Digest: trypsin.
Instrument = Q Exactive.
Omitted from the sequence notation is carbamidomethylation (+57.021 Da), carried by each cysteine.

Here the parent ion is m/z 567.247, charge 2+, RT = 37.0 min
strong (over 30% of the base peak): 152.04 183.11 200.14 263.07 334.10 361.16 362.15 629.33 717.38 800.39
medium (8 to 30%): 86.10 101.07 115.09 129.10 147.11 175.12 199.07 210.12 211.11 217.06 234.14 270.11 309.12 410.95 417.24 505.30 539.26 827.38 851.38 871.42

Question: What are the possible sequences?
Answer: M[+15.9949]DAGNPDIER
Certainty: very high, 99%

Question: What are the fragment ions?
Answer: {"y1": 175.12, "y3": 417.24, "y5": 629.33, "y7": 800.39, "y8": 871.42, "b2": 263.07, "b3": 334.10, "b2-CH4SO": 199.07, "b3-CH4SO": 270.11, "immonium L/I": 86.10}

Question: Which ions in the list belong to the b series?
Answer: b2 and b3.